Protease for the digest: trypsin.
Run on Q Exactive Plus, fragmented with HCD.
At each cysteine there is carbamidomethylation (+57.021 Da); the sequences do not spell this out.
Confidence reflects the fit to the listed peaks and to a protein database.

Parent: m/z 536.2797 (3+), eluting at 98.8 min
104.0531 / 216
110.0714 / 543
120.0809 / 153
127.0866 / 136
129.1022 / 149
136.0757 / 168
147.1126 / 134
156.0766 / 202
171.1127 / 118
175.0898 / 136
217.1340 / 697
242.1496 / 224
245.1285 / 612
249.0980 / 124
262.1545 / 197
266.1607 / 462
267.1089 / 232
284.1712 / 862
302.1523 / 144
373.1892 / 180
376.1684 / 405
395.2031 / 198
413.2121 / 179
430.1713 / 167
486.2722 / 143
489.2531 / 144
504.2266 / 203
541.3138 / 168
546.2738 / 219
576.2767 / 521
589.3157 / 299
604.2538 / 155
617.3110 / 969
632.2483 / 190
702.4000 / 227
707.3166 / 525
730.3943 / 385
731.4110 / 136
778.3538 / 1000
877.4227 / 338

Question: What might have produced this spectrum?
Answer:
  PFMLGALVAMYEHK	confident, 99%

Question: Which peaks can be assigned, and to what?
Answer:
104.05 Imm-M
110.07 Imm-H
120.08 Imm-F
129.10 y1-H2O
136.08 Imm-Y
147.11 y1
171.11 LG internal
217.13 a2
242.15 LGA internal
245.13 b2
249.10 EH-H2O internal
266.16 y2-H2O
267.11 EH internal
284.17 y2
302.15 MLG internal
373.19 MLGA internal
376.17 b3
395.20 y3-H2O
413.21 y3
430.17 YEH internal
489.25 b4
546.27 b5
576.28 y4
589.32 a6
617.31 b6
702.40 a7
707.32 y5
730.39 b7
778.35 y6
877.42 y7

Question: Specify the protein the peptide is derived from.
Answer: Glucose-6-phosphate isomerase (GPI, P06744), residues 484 to 497.

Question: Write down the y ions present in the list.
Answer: y1, y2, y3, y4, y5, y6 and y7.

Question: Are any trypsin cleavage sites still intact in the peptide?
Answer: No, none.

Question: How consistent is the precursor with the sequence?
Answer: From the calculated m/z, 536.2755, an error of +7.8 ppm follows.